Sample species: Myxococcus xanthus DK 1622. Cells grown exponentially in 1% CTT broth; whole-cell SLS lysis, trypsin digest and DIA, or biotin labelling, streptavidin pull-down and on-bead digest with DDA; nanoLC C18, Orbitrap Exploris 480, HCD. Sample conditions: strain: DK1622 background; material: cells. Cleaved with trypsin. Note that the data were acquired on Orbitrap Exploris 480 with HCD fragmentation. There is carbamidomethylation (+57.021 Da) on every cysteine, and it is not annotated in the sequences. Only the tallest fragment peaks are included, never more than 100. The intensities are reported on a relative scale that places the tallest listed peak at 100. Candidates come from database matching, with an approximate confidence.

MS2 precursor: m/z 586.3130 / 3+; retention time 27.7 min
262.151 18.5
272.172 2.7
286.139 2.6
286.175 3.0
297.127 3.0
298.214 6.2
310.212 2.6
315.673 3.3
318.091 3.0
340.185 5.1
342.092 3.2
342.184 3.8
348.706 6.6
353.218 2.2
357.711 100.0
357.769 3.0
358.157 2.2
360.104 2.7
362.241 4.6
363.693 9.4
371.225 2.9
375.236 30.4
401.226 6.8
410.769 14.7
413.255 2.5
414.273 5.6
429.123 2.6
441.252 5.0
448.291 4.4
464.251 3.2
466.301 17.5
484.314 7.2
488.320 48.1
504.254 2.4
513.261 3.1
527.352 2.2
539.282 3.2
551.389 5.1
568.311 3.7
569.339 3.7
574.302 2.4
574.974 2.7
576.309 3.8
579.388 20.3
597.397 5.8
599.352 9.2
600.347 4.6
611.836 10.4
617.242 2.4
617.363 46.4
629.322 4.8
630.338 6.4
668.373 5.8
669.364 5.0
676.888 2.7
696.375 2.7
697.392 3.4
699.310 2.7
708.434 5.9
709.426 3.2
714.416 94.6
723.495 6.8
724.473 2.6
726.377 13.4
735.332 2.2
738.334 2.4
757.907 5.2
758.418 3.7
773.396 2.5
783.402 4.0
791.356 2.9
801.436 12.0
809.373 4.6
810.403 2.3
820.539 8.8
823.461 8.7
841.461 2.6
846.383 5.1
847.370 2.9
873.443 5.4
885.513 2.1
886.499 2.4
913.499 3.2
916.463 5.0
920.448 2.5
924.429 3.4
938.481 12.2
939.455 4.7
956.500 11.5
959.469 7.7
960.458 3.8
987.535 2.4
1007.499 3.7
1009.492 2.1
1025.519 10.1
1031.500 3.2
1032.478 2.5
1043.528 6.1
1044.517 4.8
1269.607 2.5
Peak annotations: y2+ 262.151, y3+ 375.236, y4+ 488.320, y5+ 617.363, y6+ 714.416, y6++ 357.711, y7++ 401.226, y9+ 1031.500, y13++ 757.907, b3+ 371.225, b4+ 484.314, b5+ 597.397, b7+ 841.461, b8+ 956.500, b9+ 1043.528, y5-H2O+ 599.352, y6-NH3+ 697.392, y6-H2O++ 348.706, b3-H2O+ 353.218, b4-H2O+ 466.301, b5-H2O+ 579.388, b6-H2O+ 708.434, b7-H2O+ 823.461, b8-H2O+ 938.481, b9-H2O+ 1025.519, b9-H2O++ 513.261, b14-NH3++ 783.402, int(DDS) 318.091, int(PEL) 340.185, int(EDD-H2O) 342.092, int(EDD) 360.104
Peptide matches:
- ELKLLEDDSPELLSR | 99%
Modified residues: none
Formula: C76H129N19O28
Mass error: -4.7 ppm
Bond coverage: 12 of 14
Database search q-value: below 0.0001
Source protein: FKBP-type peptidyl-prolyl isomerase, trigger factor family (MXAN_1178, Q1DD35)
Taxon: Myxococcus xanthus
Neutral mass: 1755.917 Da
Order not fixed by the main ion series: E1-L2, S14-R15